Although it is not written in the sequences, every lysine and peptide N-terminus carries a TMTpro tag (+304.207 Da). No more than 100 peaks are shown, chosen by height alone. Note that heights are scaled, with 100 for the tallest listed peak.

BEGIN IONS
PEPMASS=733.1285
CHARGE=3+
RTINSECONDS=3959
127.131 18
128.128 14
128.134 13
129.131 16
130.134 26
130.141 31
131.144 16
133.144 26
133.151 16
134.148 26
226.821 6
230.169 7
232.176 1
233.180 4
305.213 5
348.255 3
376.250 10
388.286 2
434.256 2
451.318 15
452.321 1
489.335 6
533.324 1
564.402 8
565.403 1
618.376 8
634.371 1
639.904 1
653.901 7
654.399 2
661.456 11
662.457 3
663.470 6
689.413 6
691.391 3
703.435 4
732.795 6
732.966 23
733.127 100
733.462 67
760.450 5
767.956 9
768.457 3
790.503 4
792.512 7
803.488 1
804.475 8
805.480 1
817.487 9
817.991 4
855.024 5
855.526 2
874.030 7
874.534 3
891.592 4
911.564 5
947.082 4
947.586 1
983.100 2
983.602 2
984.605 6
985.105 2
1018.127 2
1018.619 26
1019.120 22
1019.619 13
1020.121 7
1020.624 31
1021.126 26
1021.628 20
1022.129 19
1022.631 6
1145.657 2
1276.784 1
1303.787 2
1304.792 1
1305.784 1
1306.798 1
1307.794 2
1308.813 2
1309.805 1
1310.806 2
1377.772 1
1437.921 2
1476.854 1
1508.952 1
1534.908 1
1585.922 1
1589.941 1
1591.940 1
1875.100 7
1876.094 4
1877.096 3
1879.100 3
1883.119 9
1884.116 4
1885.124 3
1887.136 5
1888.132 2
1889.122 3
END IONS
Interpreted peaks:
451.318 → y1 +K
564.402 → y2 +I
663.470 → y3 +V
792.512 → y4 +E
1437.921 → y8
1508.952 → y9 +A
790.503 → y10^2+ +A
855.024 → y11^2+ +E
911.564 → y12^2+ +I
376.250 → b1 +A
489.335 → b2 +I
618.376 → b3 +E
689.413 → b4 +A
760.450 → b5 +A
653.901 → b8^2+ +GGK
703.435 → b9^2+ +V
1534.908 → b10 +E
767.956 → b10^2+
874.030 → b12^2+ +VI
348.255 → a1
733.127 → prec^3+
305.213 → whole tag
127.131 → reporter
128.128 → reporter
128.134 → reporter
129.131 → reporter
130.134 → reporter
130.141 → reporter
131.144 → reporter
133.144 → reporter
133.151 → reporter
134.148 → reporter
452.321 → y1 iso1
565.403 → y2 iso1
654.399 → b8^2+ iso1
733.462 → prec^3+ iso1
768.457 → b10^2+ iso1
855.526 → y11^2+ iso1
874.534 → b12^2+ iso1
Top candidate: AIEAAGGKVEVIK
P(correct): 0.99
PTMs: only the fixed ones; Formula: C81[13C]21H176N18[15N]6O27; Calculated monoisotopic mass: 2196.3663 Da; Precursor mass error: -1.2 ppm; Matched intensity: 59%; Bonds covered: 10 of 12; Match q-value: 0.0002; Protein match: Large ribosomal subunit protein uL15 (rplO, Q6MJ31); Position in protein: 133-145; Protein's organism: Bdellovibrio bacteriovorus; Precursor neutral mass: 2196.364 Da; Residues whose order the peaks leave open: G6-K8

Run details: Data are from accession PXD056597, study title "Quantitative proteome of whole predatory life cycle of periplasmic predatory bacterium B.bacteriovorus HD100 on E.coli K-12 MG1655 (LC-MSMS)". Biological source: Bdellovibrio bacteriovorus HD100. Recorded for this sample: strain: HD100 and K-12 MG1655; material: cell pellet; genotype: wild type; medium: Ca/HEPES buffer. The enzyme used for digestion was trypsin. The peptides were measured on Orbitrap Fusion Lumos.